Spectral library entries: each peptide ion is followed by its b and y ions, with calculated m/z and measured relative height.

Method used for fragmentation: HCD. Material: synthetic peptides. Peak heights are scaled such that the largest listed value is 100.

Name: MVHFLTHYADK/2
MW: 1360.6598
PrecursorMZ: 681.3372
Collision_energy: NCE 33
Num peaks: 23
147.113 36 y1+
231.116 4 b2+
262.140 31 y2+
333.177 32 y3+
365.191 4 b6++
368.175 97 b3+
433.721 10 b7++
496.240 34 y4+
515.244 24 b4+
515.252 24 b8++
566.283 100 y9++
608.284 7 b10++
615.817 9 y10++
628.328 10 b5+
633.299 25 y5+
729.375 12 b6+
734.347 36 y6+
847.431 58 y7+
866.434 13 b7+
994.499 89 y8+
1029.497 6 b8+
1131.558 29 y9+
1215.562 5 b10+

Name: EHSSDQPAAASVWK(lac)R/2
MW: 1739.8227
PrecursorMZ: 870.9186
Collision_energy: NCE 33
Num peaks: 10
175.119 80 y1+
267.109 100 b2+
354.141 22 b3+
561.314 15 y3+
684.258 25 b6+
747.415 24 y5+
818.452 20 y6+
889.489 19 y7+
1057.579 83 y9+
1474.729 20 y13+

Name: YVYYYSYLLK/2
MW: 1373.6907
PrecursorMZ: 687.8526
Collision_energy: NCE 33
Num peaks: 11
147.113 31 y1+
260.197 30 y2+
263.139 81 b2+
373.281 19 y3+
426.202 19 b3+
536.344 21 y4+
623.376 32 y5+
786.440 60 y6+
949.503 56 y7+
1112.566 100 y8+
1211.635 10 y9+

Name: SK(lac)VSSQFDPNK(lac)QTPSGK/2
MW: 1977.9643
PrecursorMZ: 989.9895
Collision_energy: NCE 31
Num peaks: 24
147.113 8 y1+
204.134 19 y2+
288.155 100 b2+
291.166 14 y3+
387.224 76 b3+
388.219 97 y4+
474.256 35 b4+
476.225 7 b8++
489.267 87 y5+
617.325 20 y6+
689.346 5 b6+
796.384 3 b13++
817.441 4 y7+
836.415 13 b7+
946.473 1 y16++
951.442 5 b8+
1028.537 61 y9+
1048.495 3 b9+
1143.564 19 y10+
1290.632 8 y11+
1418.691 2 y12+
1505.723 11 y13+
1591.760 10 b13+
1592.755 28 y14+

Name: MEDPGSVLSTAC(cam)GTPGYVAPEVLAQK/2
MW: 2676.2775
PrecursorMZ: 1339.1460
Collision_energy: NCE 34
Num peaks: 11
147.113 19 y1+
261.090 11 b2+
346.208 42 y3+
459.293 13 y4+
558.361 22 y5+
716.292 30 b7+
784.456 100 y7+
829.376 29 b8+
855.493 36 y8+
954.562 17 y9+
1271.699 84 y12+

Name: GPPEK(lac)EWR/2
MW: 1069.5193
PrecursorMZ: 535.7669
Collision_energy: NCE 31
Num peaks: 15
155.081 44 b2+
175.119 16 y1+
252.134 3 b3+
361.198 18 y2+
381.177 4 b4+
448.711 1 b7++
458.730 11 y6++
490.241 8 y3+
507.256 14 y7++
581.293 1 b5+
690.357 9 y4+
710.336 1 b6+
819.400 9 y5+
896.415 1 b7+
916.452 100 y6+

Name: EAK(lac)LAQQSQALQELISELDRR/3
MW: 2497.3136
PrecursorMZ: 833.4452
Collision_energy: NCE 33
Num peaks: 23
166.114 1 y2++
175.119 17 y1+
201.087 4 b2+
280.169 7 y4++
331.220 23 y2+
388.206 2 y6++
401.203 49 b3+
514.287 3 b4+
559.331 3 y4+
565.812 2 y9++
585.324 2 b5+
629.841 3 y10++
686.383 4 y11++
721.902 6 y12++
785.931 6 y13++
829.447 29 y14++
841.441 2 b7+
893.476 28 y15++
957.506 38 y16++
993.024 100 y17++
1049.566 68 y18++
1149.624 7 y19++
1610.838 2 b14+

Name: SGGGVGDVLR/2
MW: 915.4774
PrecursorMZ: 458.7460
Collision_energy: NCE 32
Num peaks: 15
145.061 36 b2+
175.119 100 y1+
202.082 7 b3+
259.104 35 b4+
288.203 17 y2+
358.172 25 b5+
358.208 2 y7++
387.271 19 y3+
502.298 14 y4+
559.320 74 y5+
658.388 19 y6+
715.410 6 y7+
742.373 2 b9+
772.431 15 y8+
829.453 7 y9+

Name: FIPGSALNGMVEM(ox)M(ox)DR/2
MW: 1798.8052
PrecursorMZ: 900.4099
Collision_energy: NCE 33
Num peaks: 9
175.119 100 y1+
261.160 16 b2+
713.259 44 y5+
770.334 52 y14++
812.328 32 y6+
1000.390 52 y8+
1114.433 52 y9+
1227.517 20 y10+
1539.660 19 y14+

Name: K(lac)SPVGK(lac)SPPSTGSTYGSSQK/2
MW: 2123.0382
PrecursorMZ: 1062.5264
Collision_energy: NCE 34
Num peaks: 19
147.113 6 y1+
275.171 8 y2+
288.155 16 b2+
362.203 9 y3+
385.208 10 b3+
484.277 6 b4+
506.257 9 y5+
541.298 23 b5+
648.807 15 y13++
669.320 6 y6+
741.414 9 b6+
828.446 9 b7+
914.421 9 y9+
1015.469 12 y10+
1102.501 12 y11+
1199.554 21 y12+
1296.607 100 y13+
1383.639 38 y14+
1640.776 14 y16+

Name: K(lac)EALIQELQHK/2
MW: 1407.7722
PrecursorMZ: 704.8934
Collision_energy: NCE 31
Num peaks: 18
147.113 100 y1+
284.172 17 y2+
330.166 53 b2+
378.219 1 b6++
401.203 40 b3+
448.253 1 y7++
499.282 2 b8++
514.287 26 b4+
525.314 7 y4+
540.314 2 y9++
627.371 2 b5+
654.357 8 y5+
755.430 1 b6+
895.500 35 y7+
1008.584 20 y8+
1079.621 28 y9+
1208.663 18 y10+
1262.674 3 b10+

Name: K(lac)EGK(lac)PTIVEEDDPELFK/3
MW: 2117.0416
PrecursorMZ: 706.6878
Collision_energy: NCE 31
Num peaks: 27
147.113 44 y1+
204.136 4 y3++
294.181 38 y2+
317.184 1 y5++
330.166 13 b2+
342.682 3 b5++
374.697 1 y6++
387.187 12 b3+
393.206 34 b6++
407.265 25 y3+
432.211 2 y7++
449.748 20 b7++
587.304 67 b4+
633.361 100 y5+
685.838 3 b11++
748.388 9 y6+
785.404 47 b6+
856.399 5 b14++
863.415 38 y7+
898.488 24 b7+
986.475 1 b16++
992.457 29 y8+
997.556 5 b8+
1121.500 47 y9+
1126.599 1 b9+
1220.568 29 y10+
1333.652 3 y11+

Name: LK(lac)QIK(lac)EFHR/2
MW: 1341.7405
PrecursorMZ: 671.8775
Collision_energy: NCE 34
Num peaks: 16
175.119 26 y1+
312.178 10 y2+
314.207 41 b2+
394.706 2 y5++
442.266 25 b3+
451.248 1 y6++
459.246 16 y3+
515.277 2 y7++
555.350 4 b4+
588.289 24 y4+
615.336 15 y8++
755.466 1 b5+
788.405 49 y5+
901.489 55 y6+
1029.548 100 y7+
1229.664 5 y8+

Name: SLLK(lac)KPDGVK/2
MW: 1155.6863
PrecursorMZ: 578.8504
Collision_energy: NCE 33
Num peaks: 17
147.113 42 y1+
201.123 73 b2+
246.181 5 y2+
303.203 37 y3+
314.207 34 b3+
418.230 5 y4+
422.250 23 y7++
478.792 63 y8++
514.324 11 b4+
515.282 100 y5+
535.334 14 y9++
643.377 75 y6+
843.493 83 y7+
854.498 10 b7+
911.520 4 b8+
956.578 81 y8+
1010.588 6 b9+